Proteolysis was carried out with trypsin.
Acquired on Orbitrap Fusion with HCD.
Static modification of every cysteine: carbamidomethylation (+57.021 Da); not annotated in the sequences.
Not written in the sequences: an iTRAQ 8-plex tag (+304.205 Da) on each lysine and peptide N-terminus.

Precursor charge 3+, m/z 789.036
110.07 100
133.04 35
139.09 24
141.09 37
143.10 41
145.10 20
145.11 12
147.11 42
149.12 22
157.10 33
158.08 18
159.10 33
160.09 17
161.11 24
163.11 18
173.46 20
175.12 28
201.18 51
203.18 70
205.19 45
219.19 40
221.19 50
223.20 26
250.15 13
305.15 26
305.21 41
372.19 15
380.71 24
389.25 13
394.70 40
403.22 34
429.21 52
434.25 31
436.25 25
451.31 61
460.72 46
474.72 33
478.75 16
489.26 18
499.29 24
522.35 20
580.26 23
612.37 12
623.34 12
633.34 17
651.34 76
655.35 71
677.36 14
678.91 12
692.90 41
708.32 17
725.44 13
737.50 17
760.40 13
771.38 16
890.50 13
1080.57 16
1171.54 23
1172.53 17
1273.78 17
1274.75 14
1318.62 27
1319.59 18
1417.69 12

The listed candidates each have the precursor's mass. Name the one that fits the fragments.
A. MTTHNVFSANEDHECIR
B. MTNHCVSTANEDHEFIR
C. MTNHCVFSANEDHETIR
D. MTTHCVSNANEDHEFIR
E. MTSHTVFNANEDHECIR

C
Matching b and y ions: 2 for A, 7 for B, 10 for C, 2 for D and 2 for E.

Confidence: 0.99
What each peak is:
175.12: y1
389.25: y3
655.35: y5
1171.54: y10
1318.62: y11
1417.69: y12
436.25: b1
651.34: b3
394.70: b4^2
474.72: b5^2
633.34: b3-H2O
771.38: b4-NH3
623.34: a3
110.07: imm(H)
133.04: imm(C(cam))